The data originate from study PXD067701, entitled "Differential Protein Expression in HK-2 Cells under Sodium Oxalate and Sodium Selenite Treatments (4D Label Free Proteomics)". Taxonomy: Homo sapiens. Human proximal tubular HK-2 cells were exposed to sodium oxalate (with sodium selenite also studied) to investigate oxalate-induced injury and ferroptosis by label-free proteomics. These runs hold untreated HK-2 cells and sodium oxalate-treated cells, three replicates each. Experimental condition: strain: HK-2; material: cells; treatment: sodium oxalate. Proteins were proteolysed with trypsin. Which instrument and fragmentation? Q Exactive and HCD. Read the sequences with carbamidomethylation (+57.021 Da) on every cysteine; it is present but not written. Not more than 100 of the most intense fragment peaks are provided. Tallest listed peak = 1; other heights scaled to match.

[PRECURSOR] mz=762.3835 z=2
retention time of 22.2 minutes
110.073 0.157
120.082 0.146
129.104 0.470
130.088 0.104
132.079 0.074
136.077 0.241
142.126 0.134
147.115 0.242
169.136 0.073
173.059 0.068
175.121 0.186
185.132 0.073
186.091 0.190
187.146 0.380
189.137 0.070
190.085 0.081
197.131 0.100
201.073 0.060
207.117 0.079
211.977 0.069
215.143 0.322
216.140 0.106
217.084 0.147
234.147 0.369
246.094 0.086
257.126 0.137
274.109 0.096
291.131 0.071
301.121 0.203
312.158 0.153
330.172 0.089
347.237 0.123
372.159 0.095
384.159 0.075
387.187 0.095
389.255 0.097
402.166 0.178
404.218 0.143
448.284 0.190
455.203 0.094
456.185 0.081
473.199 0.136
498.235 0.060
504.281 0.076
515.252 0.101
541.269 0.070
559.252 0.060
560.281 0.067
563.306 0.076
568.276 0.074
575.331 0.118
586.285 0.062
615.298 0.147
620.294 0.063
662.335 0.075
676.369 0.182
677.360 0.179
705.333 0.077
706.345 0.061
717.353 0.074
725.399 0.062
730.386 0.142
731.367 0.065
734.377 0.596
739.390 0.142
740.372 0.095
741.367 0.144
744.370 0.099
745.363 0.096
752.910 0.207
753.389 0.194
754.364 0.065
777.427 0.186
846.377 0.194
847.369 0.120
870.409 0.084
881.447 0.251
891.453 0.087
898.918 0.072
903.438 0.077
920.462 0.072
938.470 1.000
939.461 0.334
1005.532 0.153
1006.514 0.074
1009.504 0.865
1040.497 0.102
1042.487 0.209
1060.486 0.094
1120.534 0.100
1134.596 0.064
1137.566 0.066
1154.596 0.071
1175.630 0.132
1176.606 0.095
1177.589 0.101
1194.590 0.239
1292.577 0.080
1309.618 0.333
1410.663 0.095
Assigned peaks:
* 147.115 = y(1) +K
* 234.147 = y(2) +S
* 347.237 = y(3) +L
* 448.284 = y(4) +T
* 563.306 = y(5) +D
* 677.360 = y(6) +N
* 734.377 = y(7) +G
* 881.447 = y(8) +F
* 938.470 = y(9) +G
* 1009.504 = y(10) +A
* 1137.566 = y(11) +Q
* 1194.590 = y(12) +G
* 1309.618 = y(13) +D
* 1410.663 = y(14) +T
* 215.143 = b(2) +IT
* 330.172 = b(3) +D
* 387.187 = b(4) +G
* 515.252 = b(5) +Q
* 586.285 = b(6) +A
* 129.104 = y(1)-H2O
* 130.088 = y(1)-NH3
* 216.140 = y(2)-H2O
* 717.353 = y(7)-NH3
* 920.462 = y(9)-H2O
* 1120.534 = y(11)-NH3
* 560.281 = y(11)-H2O^2
* 1292.577 = y(13)-NH3
* 197.131 = b(2)-H2O
* 312.158 = b(3)-H2O
* 568.276 = b(6)-H2O
* 187.146 = a(2)
* 173.059 = internal DG
* 186.091 = internal GQ
* 217.084 = internal TD
* 257.126 = internal GQA
* 372.159 = internal DGQA
* 402.166 = internal TDGQ
* 120.082 = immonium F
ID: ITDGQAGFGNDTLSK - 0.99
Molecular formula: C64H102N18O25 | Calculated mass: 1522.7264 Da | Share of listed intensity explained: 54% | Species: Homo sapiens | Measured neutral mass: 1522.752 Da | Cleavage: one end was not made by the enzyme | Order not fixed by the main ion series: none